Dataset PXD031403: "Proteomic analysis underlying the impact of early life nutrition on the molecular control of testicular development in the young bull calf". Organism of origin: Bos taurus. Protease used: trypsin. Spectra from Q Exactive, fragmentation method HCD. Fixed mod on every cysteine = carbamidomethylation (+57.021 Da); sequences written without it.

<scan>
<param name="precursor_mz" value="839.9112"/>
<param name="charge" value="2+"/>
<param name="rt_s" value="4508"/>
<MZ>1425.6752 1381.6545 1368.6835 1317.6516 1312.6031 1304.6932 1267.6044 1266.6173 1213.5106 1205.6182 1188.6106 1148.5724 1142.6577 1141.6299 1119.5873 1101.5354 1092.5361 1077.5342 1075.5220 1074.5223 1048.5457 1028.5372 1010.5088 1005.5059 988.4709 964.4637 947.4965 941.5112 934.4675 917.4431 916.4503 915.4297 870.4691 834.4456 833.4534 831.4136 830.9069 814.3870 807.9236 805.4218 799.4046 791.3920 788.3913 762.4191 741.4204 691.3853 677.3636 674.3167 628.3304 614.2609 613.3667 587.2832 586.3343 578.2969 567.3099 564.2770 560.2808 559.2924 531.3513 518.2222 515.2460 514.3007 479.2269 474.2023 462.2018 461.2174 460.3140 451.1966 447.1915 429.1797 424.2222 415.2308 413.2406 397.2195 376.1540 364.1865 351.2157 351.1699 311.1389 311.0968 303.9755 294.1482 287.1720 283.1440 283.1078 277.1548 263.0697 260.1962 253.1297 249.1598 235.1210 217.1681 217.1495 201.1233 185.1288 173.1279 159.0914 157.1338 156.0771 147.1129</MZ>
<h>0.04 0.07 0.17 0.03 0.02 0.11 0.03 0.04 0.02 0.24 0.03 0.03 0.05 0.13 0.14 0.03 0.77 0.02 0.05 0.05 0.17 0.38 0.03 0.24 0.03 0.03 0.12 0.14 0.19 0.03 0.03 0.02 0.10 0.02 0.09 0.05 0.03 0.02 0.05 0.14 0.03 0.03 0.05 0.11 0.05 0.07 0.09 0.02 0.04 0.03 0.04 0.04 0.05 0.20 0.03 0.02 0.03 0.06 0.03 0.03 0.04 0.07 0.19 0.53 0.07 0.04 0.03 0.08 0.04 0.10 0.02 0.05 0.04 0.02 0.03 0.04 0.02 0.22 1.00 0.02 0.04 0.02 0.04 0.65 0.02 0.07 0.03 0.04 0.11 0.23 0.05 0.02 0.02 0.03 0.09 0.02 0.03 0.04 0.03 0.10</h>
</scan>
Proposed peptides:
1. YFYISAEQVVQGM[+15.9949]K 99%
Chemical formula: C77H115N17O23S; Bond coverage: 12 of 13; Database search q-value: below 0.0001; Species: Bos taurus
Fragment annotation: [(147.1129, "y1"), (173.1279, "internal IS-CO"), (201.1233, "internal IS"), (249.1598, "internal YI-CO"), (277.1548, "internal YI"), (283.1440, "a2"), (287.1720, "y3-CH4SO"), (294.1482, "y2"), (311.1389, "b2"), (351.1699, "y3"), (364.1865, "internal YIS"), (415.2308, "y4-CH4SO"), (424.2222, "internal FYI"), (461.2174, "y4-H2O"), (462.2018, "y4-NH3"), (474.2023, "b3"), (479.2269, "y4"), (514.3007, "y5-CH4SO"), (559.2924, "a4"), (578.2969, "y5"), (587.2832, "b4"), (613.3667, "y6-CH4SO"), (674.3167, "b5"), (677.3636, "y6"), (741.4204, "y7-CH4SO"), (788.3913, "y7-NH3"), (805.4218, "y7"), (830.9069, "precursor-H2O^2+"), (831.4136, "precursor-H2O^2+ M+1"), (870.4691, "y8-CH4SO"), (916.4503, "y8-H2O"), (917.4431, "y8-NH3"), (934.4675, "y8"), (941.5112, "y9-CH4SO"), (988.4709, "y9-NH3"), (1005.5059, "y9"), (1028.5372, "y10-CH4SO"), (1074.5223, "y10-H2O"), (1075.5220, "y10-H2O M+1"), (1092.5361, "y10"), (1101.5354, "b9"), (1205.6182, "y11"), (1304.6932, "y12-CH4SO"), (1368.6835, "y12")]